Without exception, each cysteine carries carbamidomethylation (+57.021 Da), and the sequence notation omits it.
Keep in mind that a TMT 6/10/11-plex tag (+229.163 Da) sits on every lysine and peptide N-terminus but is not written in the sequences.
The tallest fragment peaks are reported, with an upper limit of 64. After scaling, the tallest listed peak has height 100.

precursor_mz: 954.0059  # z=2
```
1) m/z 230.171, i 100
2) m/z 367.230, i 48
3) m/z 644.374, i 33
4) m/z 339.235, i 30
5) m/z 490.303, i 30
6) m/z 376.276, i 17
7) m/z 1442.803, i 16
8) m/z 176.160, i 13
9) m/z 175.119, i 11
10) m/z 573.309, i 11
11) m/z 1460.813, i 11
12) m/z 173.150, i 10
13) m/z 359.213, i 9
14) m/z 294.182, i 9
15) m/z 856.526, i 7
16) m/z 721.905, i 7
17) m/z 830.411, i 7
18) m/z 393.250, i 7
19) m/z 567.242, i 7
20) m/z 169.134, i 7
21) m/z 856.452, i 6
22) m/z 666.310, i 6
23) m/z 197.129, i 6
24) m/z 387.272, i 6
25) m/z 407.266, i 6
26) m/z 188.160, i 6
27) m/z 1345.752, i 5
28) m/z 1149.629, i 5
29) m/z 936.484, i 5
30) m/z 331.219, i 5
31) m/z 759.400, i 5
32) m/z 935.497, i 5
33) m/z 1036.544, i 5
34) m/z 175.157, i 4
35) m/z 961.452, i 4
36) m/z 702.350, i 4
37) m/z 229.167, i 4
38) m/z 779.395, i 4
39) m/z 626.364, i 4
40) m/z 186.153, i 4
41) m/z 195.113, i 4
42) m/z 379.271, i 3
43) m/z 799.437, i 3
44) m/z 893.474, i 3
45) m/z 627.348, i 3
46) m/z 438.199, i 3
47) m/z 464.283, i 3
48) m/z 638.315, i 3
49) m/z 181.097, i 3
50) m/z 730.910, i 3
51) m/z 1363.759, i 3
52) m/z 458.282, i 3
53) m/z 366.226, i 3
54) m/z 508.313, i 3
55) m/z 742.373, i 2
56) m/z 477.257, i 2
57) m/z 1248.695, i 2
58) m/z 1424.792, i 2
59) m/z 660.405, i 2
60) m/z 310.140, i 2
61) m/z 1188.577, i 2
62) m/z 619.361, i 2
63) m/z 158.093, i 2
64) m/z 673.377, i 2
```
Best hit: HPPVLT(+79.97)PPDQEVIR (confident, 99%)
Modifications: phosphorylation on T6; Formula: C80[13C]4H137N21[15N]O26P; Monoisotopic mass: 1905.9917 Da; Mass error: +2.9 ppm; Matched intensity: 64%; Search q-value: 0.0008; Protein: Isoform Beta-II of Protein kinase C beta type (Prkcb, P68404-2); Location: 636-649; Species: Mus musculus; Measured neutral mass: 1905.997 Da; Residues the ladder does not order: P3-V4, L5-T6, Q10-E11, V12-I13
Ion assignments:
```
1) m/z 230.171, i 100, id whole tag
2) m/z 367.230, i 48, id b1
3) m/z 644.374, i 33, id y5
4) m/z 339.235, i 30, id a1
5) m/z 490.303, i 30, id ?
6) m/z 376.276, i 17, id ?
7) m/z 1442.803, i 16, id y13-H3PO4
8) m/z 176.160, i 13, id ?
9) m/z 175.119, i 11, id y1
10) m/z 573.309, i 11, id ?
11) m/z 1460.813, i 11, id ?
12) m/z 173.150, i 10, id ?
13) m/z 359.213, i 9, id ?
14) m/z 294.182, i 9, id int. PPV
15) m/z 856.526, i 7, id b6-H3PO4
16) m/z 721.905, i 7, id y13-H3PO4++
17) m/z 830.411, i 7, id ?
18) m/z 393.250, i 7, id ?
19) m/z 567.242, i 7, id int. PPDQE
20) m/z 169.134, i 7, id ?
21) m/z 856.452, i 6, id y7
22) m/z 666.310, i 6, id int. PPDQEV
23) m/z 197.129, i 6, id ?
24) m/z 387.272, i 6, id y3
25) m/z 407.266, i 6, id int. PPVL
26) m/z 188.160, i 6, id ?
27) m/z 1345.752, i 5, id y12-H3PO4
28) m/z 1149.629, i 5, id y10-H3PO4
29) m/z 936.484, i 5, id b6-H2O
30) m/z 331.219, i 5, id ?
31) m/z 759.400, i 5, id y6
32) m/z 935.497, i 5, id y8-H2O
33) m/z 1036.544, i 5, id y9-H3PO4
34) m/z 175.157, i 4, id ?
35) m/z 961.452, i 4, id ?
36) m/z 702.350, i 4, id ?
37) m/z 229.167, i 4, id ?
38) m/z 779.395, i 4, id ?
39) m/z 626.364, i 4, id y5-H2O
40) m/z 186.153, i 4, id ?
41) m/z 195.113, i 4, id ?
42) m/z 379.271, i 3, id ?
43) m/z 799.437, i 3, id ?
44) m/z 893.474, i 3, id ?
45) m/z 627.348, i 3, id y5-NH3
46) m/z 438.199, i 3, id int. PPDQ
47) m/z 464.283, i 3, id b2
48) m/z 638.315, i 3, id ?
49) m/z 181.097, i 3, id ?
50) m/z 730.910, i 3, id ?
51) m/z 1363.759, i 3, id ?
52) m/z 458.282, i 3, id ?
53) m/z 366.226, i 3, id ?
54) m/z 508.313, i 3, id ?
55) m/z 742.373, i 2, id y6-NH3
56) m/z 477.257, i 2, id y8++
57) m/z 1248.695, i 2, id y11-H3PO4
58) m/z 1424.792, i 2, id ?
59) m/z 660.405, i 2, id b4
60) m/z 310.140, i 2, id int. PPD
61) m/z 1188.577, i 2, id ?
62) m/z 619.361, i 2, id ?
63) m/z 158.093, i 2, id y1-NH3
64) m/z 673.377, i 2, id y12-H3PO4++
```
Probable co-eluting peptide: EVDEQMLNVQNK/2 at m/z 953.01, with y1 376.276, b2 458.282, b3 573.309, b4 702.350, b5 830.411, b6 961.452, b8 1188.577

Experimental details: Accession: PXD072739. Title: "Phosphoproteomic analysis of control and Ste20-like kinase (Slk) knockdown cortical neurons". Sample: Mus musculus. Sample details: material: cultured cortical neurons; time: 14-15 days in vitro; medium: Basal Medium Eagle with B-27, FBS, glucose, L-glutamine; extract: phosphopeptide enrichment; mixed conditions: control vector (channels 126-128C) and Slk knockdown shRNA (channels 129N-131). Enzyme used for proteolysis: trypsin. Setup: Q Exactive, HCD.